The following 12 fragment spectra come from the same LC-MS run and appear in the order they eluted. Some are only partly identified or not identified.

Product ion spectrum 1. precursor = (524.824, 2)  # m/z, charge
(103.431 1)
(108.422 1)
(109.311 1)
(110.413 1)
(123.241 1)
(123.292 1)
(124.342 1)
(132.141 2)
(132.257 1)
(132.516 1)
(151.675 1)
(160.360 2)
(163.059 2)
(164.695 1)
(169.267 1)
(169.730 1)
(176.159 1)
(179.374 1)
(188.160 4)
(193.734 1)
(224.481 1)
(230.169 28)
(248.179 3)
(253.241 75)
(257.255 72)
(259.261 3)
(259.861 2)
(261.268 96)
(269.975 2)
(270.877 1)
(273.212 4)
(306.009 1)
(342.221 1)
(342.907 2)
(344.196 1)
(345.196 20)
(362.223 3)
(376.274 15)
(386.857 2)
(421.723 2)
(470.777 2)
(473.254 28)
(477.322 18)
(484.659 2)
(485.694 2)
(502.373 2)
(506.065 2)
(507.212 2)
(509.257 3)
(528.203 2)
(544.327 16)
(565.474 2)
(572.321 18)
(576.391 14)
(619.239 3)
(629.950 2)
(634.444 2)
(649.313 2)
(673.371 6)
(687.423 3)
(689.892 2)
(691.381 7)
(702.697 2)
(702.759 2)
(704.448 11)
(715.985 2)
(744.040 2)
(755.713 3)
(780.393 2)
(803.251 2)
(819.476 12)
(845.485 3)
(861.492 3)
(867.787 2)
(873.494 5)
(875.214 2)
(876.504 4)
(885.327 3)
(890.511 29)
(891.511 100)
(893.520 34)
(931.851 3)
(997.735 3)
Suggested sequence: unidentified

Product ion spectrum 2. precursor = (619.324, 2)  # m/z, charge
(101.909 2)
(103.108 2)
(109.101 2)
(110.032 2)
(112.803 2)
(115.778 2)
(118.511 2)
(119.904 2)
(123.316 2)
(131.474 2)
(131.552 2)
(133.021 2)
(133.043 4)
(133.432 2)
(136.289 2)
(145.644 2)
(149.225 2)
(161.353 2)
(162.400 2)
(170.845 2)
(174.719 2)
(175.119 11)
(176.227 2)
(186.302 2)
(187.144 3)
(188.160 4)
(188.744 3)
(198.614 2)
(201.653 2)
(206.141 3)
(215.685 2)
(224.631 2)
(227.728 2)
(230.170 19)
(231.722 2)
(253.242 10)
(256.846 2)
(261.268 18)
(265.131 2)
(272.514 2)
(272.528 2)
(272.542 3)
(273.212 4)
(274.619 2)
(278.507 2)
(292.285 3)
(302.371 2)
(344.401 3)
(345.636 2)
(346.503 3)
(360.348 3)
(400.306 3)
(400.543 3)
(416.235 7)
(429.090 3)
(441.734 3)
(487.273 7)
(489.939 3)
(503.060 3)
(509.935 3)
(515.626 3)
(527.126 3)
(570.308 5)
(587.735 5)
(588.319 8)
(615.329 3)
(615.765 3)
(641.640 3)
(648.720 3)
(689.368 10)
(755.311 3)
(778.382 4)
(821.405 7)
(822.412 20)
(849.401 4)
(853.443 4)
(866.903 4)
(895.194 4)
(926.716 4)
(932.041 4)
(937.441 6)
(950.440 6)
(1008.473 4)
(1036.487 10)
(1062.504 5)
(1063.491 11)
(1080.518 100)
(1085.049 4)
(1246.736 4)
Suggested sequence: [TMT6plex]-ADAQYTSPR - moderate
What each peak is: {"y1": 175.119, "tag ion": 230.170, "a1": 273.212, "b2": 416.235, "b3": 487.273, "b4": 615.329, "y7": 822.412, "y8": 937.441}

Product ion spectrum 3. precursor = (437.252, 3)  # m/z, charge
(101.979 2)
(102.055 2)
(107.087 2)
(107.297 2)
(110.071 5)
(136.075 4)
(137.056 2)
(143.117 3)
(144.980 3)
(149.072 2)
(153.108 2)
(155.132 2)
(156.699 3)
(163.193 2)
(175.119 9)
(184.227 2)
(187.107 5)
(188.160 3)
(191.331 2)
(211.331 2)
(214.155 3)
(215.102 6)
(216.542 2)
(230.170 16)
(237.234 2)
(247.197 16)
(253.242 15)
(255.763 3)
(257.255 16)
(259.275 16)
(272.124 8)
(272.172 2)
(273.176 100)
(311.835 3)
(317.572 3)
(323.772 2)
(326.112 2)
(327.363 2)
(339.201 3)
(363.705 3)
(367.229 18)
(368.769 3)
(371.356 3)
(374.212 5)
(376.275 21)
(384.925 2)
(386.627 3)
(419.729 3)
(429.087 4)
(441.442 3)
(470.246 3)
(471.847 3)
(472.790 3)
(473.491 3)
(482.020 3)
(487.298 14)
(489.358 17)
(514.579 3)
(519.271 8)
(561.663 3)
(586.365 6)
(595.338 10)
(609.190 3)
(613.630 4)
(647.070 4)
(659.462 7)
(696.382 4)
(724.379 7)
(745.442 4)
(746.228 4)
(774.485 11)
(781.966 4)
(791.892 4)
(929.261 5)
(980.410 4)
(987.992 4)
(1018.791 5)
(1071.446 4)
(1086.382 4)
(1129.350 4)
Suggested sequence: [TMT6plex]-HIDEVLAQR - strong
Intensity explained: 19%
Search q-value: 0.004
Protein match: Ellis van creveld syndrome protein 2 (MGAL_10B006816, A0A8B6GQZ4)
Organism: Mytilus galloprovincialis
Order not shown by the fragments: I2-D3, A7-Q8
What each peak is: {"imm E": 102.055, "imm H": 110.071, "y1": 175.119, "tag ion": 230.170, "b1": 367.229, "y3": 374.212, "y4": 487.298, "y5": 586.365, "b3": 595.338, "a4": 696.382, "b4": 724.379}

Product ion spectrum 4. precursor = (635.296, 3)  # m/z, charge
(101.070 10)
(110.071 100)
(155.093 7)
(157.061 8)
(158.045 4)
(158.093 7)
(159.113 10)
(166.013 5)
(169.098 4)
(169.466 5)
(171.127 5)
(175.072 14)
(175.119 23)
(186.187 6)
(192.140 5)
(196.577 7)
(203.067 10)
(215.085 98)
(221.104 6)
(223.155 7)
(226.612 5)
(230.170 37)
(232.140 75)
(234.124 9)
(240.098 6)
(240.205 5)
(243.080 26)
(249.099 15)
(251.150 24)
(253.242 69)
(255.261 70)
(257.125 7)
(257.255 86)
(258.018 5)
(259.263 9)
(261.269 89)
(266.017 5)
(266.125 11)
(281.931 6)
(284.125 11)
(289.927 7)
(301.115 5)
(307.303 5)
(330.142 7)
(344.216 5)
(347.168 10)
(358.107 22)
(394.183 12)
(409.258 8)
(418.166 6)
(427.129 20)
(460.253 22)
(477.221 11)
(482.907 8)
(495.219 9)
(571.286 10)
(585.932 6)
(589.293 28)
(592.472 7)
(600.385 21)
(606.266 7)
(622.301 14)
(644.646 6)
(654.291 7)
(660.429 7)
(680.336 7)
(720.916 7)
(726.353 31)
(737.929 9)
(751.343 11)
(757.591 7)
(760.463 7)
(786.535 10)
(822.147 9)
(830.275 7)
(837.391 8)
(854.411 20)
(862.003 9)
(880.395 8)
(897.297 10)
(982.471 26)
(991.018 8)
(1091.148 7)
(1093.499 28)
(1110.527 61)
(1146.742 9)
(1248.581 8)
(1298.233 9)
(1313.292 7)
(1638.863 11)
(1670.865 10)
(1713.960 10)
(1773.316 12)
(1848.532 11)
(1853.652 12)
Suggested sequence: no peptide assigned

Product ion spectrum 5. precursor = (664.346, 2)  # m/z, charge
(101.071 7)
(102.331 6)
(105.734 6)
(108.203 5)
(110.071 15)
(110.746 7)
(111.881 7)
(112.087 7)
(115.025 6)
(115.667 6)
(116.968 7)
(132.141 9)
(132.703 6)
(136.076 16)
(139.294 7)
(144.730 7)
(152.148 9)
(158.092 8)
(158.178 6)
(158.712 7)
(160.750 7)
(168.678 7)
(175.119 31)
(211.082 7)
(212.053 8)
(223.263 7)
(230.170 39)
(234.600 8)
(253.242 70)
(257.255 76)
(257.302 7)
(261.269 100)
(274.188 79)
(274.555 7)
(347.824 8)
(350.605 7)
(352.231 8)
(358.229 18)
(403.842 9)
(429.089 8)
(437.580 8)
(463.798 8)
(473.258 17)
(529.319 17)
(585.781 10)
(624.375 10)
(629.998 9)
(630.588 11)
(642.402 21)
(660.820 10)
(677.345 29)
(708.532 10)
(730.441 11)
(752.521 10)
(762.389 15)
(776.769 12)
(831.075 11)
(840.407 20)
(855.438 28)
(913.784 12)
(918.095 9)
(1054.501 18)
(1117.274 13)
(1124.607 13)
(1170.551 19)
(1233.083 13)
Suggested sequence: [TMT6plex]-QDFGYVDVR - moderate
What each peak is: {"imm Q": 101.071, "imm R-17": 112.087, "imm Y": 136.076, "y1-17": 158.092, "y1": 175.119, "tag ion": 230.170, "y2": 274.188, "b1": 358.229, "b2": 473.258, "b4": 677.345, "b5": 840.407, "y7": 855.438, "b7": 1054.501}

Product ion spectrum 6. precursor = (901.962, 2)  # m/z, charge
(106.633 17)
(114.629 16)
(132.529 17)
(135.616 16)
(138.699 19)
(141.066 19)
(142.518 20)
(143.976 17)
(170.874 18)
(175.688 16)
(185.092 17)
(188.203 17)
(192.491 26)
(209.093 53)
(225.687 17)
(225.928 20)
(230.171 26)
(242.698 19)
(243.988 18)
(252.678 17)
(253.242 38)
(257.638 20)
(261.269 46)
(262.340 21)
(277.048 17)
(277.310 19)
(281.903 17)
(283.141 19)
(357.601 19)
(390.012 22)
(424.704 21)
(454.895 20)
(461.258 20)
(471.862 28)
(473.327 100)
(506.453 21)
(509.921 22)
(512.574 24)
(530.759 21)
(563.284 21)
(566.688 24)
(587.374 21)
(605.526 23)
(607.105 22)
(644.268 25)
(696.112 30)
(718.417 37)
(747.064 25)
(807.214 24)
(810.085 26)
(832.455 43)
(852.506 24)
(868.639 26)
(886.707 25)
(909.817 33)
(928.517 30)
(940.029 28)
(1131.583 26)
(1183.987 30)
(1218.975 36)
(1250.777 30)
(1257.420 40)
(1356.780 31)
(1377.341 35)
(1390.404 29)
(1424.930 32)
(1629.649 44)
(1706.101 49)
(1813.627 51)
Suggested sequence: [Acetyl]-TTTPANTELNMNPK[TMT6plex] - moderate
What each peak is: {"tag ion": 230.171, "y2": 473.327, "y3": 587.374, "y4": 718.417, "y5": 832.455, "y6-17": 928.517}

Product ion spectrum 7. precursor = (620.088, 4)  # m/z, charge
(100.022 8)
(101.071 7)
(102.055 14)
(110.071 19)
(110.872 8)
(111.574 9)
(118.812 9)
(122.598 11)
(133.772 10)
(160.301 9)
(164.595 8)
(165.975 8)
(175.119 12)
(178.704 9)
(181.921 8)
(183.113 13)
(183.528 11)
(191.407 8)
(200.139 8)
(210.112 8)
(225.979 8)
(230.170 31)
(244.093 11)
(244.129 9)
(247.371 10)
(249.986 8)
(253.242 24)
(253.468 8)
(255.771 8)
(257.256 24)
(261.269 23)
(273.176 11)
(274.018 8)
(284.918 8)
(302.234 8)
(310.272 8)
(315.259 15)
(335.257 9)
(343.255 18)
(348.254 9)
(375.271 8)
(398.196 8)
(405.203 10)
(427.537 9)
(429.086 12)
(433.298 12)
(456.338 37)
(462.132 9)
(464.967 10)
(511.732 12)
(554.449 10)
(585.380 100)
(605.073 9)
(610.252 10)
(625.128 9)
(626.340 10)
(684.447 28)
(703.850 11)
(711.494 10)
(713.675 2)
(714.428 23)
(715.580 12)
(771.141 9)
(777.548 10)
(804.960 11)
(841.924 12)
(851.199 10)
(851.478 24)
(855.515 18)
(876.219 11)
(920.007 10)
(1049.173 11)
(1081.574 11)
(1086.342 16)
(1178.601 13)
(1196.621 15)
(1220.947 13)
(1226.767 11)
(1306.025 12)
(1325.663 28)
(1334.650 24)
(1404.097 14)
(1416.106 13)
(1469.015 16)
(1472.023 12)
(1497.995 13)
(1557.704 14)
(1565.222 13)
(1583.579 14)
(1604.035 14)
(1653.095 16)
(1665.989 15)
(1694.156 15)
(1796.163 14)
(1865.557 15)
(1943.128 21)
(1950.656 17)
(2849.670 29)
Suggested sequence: [TMT6plex]-ILEVNGANIENETHQQVIAR - strong
Intensity explained: 27%
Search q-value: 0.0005
Protein match: Na(+)/H(+) exchange regulatory cofactor NHE-RF1 (MGAL_10B090183, A0A8B6EU84)
Organism: Mytilus galloprovincialis
Order not shown by the fragments: N5-G6, A7-N11, E12-T13, Q15-A19
What each peak is: {"imm Q": 101.071, "imm E": 102.055, "imm H": 110.071, "y1": 175.119, "tag ion": 230.170, "a1": 315.259, "b1": 343.255, "b2": 456.338, "b3": 585.380, "b4": 684.447, "y6": 714.428, "y7": 851.478, "b6": 855.515, "y9": 1081.574, "y10-17": 1178.601}

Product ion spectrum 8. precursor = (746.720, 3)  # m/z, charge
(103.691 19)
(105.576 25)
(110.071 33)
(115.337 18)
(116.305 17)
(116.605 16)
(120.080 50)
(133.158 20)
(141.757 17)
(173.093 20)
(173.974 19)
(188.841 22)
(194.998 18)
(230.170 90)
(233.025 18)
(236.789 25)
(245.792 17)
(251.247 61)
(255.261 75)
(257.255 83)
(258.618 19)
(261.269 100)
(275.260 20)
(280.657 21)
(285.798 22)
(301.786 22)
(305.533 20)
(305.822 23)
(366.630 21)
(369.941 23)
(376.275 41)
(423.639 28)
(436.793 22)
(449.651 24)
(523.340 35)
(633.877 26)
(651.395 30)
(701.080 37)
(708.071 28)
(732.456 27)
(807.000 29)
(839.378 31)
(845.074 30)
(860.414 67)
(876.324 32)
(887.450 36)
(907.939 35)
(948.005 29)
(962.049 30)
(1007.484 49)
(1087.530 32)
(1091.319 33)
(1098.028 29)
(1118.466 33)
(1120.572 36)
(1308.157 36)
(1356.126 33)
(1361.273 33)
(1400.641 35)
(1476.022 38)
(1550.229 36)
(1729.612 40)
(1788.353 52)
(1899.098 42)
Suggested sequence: [TMT6plex]-AESDDLFLENSHQFK[TMT6plex] - moderate
What each peak is: {"imm H": 110.071, "imm F": 120.080, "tag ion": 230.170, "y1": 376.275, "y2": 523.340, "y3": 651.395, "b6": 860.414, "b7": 1007.484, "b8": 1120.572}

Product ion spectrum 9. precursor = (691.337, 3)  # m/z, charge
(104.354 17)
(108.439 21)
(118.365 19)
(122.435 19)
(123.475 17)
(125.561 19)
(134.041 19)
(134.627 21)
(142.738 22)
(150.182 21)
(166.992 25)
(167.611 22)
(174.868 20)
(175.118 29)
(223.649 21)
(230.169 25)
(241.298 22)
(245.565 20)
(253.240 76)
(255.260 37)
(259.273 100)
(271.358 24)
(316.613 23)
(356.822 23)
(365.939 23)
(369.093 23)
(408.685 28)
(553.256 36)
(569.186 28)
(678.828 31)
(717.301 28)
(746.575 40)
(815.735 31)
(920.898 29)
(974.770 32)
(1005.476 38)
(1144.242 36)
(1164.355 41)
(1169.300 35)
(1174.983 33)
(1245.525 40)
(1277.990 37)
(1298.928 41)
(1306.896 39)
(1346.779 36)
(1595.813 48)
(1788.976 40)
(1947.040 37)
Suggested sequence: no confident match

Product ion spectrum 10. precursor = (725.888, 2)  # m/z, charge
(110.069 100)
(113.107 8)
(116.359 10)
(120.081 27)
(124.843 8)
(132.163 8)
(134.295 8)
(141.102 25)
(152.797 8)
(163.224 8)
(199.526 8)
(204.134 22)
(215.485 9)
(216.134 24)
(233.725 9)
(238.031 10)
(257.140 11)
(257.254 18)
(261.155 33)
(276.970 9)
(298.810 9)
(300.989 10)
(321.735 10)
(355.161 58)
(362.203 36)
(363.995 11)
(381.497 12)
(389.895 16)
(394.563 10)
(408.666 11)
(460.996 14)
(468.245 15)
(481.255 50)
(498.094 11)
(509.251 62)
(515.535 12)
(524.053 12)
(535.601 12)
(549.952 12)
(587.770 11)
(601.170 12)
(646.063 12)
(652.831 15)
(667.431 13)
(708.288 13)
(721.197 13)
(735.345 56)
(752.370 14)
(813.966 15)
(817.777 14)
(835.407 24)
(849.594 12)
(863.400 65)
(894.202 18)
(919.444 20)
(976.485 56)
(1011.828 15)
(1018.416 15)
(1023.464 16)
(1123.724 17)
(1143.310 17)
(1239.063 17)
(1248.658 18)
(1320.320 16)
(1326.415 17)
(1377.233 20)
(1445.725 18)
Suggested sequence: no peptide assigned

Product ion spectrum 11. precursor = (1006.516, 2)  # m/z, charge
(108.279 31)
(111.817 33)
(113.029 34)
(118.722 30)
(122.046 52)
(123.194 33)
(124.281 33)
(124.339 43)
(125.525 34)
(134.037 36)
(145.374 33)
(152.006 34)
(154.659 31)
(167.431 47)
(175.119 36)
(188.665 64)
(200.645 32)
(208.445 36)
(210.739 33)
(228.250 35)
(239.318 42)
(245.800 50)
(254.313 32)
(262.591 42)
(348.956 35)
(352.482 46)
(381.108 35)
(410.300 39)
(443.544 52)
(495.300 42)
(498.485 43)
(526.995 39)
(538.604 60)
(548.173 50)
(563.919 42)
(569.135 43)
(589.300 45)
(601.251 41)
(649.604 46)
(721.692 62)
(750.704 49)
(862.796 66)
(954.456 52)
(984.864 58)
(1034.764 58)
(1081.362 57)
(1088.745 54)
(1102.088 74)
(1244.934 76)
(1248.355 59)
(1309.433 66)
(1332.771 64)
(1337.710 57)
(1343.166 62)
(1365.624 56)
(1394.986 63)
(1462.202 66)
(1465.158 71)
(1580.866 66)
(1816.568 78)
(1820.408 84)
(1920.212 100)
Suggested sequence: no confident match

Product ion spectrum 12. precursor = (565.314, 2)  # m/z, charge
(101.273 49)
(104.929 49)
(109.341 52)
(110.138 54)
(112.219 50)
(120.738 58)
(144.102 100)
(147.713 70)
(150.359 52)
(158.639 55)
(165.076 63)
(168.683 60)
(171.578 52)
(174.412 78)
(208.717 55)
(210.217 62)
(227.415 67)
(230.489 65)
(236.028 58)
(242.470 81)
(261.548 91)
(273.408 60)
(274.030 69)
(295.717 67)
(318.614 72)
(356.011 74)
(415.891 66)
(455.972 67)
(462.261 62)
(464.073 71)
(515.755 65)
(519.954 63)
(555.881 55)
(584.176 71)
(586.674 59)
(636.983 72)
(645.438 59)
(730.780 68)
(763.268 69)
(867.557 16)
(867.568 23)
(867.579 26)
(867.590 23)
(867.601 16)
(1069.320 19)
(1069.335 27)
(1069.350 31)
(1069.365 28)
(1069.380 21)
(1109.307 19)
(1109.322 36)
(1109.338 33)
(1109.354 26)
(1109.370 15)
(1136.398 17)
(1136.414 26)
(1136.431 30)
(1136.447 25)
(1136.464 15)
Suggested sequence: unidentified

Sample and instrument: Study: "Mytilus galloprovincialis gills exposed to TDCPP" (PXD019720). Species sampled: Mytilus galloprovincialis. Conditions of this sample: run type: fraction series; material: gills; mixed conditions: control, solvent control (acetone) and TDCPP 10 µg/L at 7 and 28 days; extract: high pH reversed-phase peptide fraction; fraction: fraction 3. Digestion enzyme: trypsin. Measured on LTQ Orbitrap Elite.